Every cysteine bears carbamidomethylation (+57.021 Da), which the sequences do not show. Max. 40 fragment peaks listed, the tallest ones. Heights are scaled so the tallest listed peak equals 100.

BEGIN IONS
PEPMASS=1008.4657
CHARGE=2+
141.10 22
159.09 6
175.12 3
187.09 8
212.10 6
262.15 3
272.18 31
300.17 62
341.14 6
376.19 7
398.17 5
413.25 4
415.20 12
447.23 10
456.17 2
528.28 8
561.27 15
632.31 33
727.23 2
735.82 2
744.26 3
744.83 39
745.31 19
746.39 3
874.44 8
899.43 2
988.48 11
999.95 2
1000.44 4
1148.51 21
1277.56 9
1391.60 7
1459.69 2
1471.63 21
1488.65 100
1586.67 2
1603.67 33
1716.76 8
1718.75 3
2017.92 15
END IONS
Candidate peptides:
* IWLDPNECNEIANANSR: near certain, 99%
Modifications: only the fixed ones; Monoisotopic mass: 2014.9167 Da; Error: +0.1 ppm; Cleavages seen: 14 of 16; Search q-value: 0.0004; Source protein: Ribosomal protein L19 (NEMVEDRAFT_v1g248539, A7T1P0); Location: 22-38; Order taken from the database: I1-W2, E10-I11
Assigned peaks:
  159.09 imm W
  175.12 y1
  212.10 int(PN)
  262.15 y2
  272.18 a2
  300.17 b2
  341.14 int(PNE)
  376.19 y3
  413.25 b3
  415.20 int(WLD)
  447.23 y4
  456.17 int(DPNE)
  528.28 b4
  561.27 y5
  632.31 y6
  735.82 y13-H2O++
  744.26 int(PNECNE)
  744.83 y13++
  874.44 y8
  988.48 y9
  999.95 p-NH3++
  1148.51 y10
  1277.56 y11
  1391.60 y12
  1471.63 y13-NH3
  1488.65 y13
  1603.67 y14
  1716.76 y15

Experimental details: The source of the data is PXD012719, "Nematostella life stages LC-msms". Source organism: Nematostella vectensis. Protease used: trypsin. Mass spectrometer used: Q Exactive. Peaks come from MaxQuant's processed lists, in which most multiply charged fragments are given as 1+.